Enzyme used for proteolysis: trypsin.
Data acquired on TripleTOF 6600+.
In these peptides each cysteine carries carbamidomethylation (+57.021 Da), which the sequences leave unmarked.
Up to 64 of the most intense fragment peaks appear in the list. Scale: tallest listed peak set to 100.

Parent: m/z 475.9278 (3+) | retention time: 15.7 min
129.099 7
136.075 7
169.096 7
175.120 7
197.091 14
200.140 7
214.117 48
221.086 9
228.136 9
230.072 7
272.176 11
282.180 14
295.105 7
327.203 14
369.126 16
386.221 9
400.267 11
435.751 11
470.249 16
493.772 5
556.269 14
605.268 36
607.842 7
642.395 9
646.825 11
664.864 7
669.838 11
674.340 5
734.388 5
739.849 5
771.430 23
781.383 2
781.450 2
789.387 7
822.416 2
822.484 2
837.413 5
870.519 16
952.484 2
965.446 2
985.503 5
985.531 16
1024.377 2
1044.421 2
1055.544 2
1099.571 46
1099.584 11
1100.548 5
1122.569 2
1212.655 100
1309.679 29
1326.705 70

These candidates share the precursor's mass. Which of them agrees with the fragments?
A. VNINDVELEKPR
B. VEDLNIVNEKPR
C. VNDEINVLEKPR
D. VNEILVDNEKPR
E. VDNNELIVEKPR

Select A (VNINDVELEKPR).

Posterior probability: 0.99
Fragment assignments: 175.120 is y1 | 197.091 is b2-NH3 | 200.140 is internal NI-CO | 214.117 is b2 | 228.136 is internal NI | 272.176 is y2 | 327.203 is b3 | 386.221 is y6^2 | 400.267 is y3 | 435.751 is y7^2 | 470.249 is parent-NH3^3 | 556.269 is b5 | 642.395 is y5 | 771.430 is y6 | 870.519 is y7 | 985.531 is y8 | 1099.571 is y9 | 1212.655 is y10 | 1309.679 is y11-NH3 | 1326.705 is y11